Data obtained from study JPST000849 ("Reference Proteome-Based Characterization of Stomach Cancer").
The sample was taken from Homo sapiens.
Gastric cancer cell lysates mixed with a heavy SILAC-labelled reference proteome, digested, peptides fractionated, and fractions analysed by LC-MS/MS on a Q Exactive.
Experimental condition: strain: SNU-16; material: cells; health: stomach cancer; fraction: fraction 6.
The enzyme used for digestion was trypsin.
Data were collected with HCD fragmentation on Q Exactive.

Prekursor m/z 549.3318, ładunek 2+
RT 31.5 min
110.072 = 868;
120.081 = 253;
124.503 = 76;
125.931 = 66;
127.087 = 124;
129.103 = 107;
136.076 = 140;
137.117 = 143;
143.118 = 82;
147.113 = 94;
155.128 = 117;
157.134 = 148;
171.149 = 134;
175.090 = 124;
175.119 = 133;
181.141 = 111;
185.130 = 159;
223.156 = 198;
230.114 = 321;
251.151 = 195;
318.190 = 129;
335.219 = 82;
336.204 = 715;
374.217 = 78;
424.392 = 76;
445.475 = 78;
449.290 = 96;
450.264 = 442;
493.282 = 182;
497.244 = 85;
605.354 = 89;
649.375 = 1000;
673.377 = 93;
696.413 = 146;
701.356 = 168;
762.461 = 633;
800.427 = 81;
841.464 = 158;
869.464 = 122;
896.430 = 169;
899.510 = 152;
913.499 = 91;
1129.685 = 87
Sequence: VVHLGVGTPGR[Label:13C(6)], very strong
Modifications: a heavy SILAC label on R11; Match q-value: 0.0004; Protein: Protein CMSS1 (CMSS1, Q9BQ75); Protein positions: 205-215; Species: Homo sapiens; Observed mass: 1096.649 Da; Order taken from the database: G5-V6, G7-T8, P9-G10
Identified fragments:
  181.14 y1
  335.22 y3
  493.28 y5
  649.38 y7
  762.46 y8
  899.51 y9
  450.26 y9++
  336.20 b3
  449.29 b4
  318.19 b3-H2O
  171.15 a2
  223.16 internal-HL-CO
  251.15 internal-HL
  110.07 imm. H